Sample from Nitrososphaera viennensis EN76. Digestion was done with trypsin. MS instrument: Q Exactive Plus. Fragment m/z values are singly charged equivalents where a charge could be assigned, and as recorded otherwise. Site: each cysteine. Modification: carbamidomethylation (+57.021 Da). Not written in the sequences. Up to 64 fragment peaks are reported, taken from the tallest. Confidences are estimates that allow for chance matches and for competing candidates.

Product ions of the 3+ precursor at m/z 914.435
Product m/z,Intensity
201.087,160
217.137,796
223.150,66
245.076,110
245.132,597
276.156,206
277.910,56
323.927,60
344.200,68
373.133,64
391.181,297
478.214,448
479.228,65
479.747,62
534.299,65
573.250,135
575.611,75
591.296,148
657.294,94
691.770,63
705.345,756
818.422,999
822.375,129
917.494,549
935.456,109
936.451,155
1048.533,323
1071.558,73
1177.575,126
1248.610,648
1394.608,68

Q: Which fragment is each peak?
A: {"201.087": "internal-AE", "217.137": "a2+", "245.076": "internal-DE", "245.132": "b2+", "276.156": "y2+", "344.200": "b3+", "373.133": "internal-QDE", "391.181": "y3+", "478.214": "y4+", "591.296": "y5+", "657.294": "b6-H2O+", "705.345": "y6+", "818.422": "y7+", "822.375": "b7+", "917.494": "y8+", "935.456": "b8+", "1048.533": "y9+", "1177.575": "y10+", "1248.610": "y11+", "1394.608": "b12+"}

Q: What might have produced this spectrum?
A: {"MIVDSEFLSQDEVAEMVLNLSDEK": "99%"}

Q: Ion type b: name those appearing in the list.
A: b2, b3, b7, b8 and b12.

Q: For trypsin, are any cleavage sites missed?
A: The peptide contains none.

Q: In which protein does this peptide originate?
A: Glucose/ribitol dehydrogenase family protein (sdr-1, A0A060HH82), residues 303 to 326.

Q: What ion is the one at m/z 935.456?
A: That's b8+ at m/z 935.456, in other words the first 8 residues (MIVDSEFL), charge 1+.